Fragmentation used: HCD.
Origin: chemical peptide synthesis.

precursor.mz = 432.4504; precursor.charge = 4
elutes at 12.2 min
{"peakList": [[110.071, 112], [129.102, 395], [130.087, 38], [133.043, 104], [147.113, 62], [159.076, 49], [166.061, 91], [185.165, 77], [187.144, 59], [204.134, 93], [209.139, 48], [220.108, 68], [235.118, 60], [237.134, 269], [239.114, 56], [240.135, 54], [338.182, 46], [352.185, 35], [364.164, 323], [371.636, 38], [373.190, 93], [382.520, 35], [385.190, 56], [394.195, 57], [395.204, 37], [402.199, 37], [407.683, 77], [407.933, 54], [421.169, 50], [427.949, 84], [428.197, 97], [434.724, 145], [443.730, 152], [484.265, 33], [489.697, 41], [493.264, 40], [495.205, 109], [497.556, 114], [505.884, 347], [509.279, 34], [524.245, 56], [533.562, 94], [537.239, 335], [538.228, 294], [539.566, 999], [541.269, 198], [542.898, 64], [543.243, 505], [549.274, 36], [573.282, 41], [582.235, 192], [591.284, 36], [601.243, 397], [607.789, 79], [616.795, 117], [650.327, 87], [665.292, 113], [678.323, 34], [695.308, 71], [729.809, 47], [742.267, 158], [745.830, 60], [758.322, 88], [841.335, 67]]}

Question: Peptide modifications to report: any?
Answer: Yes, specifically carbamidomethylation on C10 and carbamidomethylation on C13.

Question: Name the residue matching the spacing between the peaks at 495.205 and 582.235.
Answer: The spacing of 87.030 matches serine (S), whose residue mass is 87.032.

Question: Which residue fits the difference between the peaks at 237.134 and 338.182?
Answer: Delta = 101.048; match: threonine (T) (residue mass 101.048).

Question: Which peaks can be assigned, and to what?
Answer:
543.243 → y14+++
129.102 → y1-H2O
364.164 → y3
538.228 → y9++
237.134 → b2
582.235 → y5
742.267 → y6
443.730 → b8++
434.724 → b8-H2O++
616.795 → b11++
497.556 → y13+++
110.071 → imm(H)
495.205 → y4
133.043 → imm(C(cam))
428.197 → prec-NH3++++
204.134 → y2
427.949 → prec-H2O++++
607.789 → b11-H2O++
407.683 → y14++++
695.308 → y12++
841.335 → y7
147.113 → y1
235.118 → PH internal
745.830 → y13++
239.114 → HT internal
524.245 → b5
407.933 → y14++++ isotope
421.169 → y7++
159.076 → TG internal
209.139 → a2
338.182 → b3
489.697 → y8++
573.282 → b10++
493.264 → b9++
130.087 → y1-NH3
371.636 → y6++
395.204 → b4
382.520 → b10+++

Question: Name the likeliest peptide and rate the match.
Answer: VHTGEKPHVC(cam)SMC(cam)GK
Match confidence: almost certain, 99%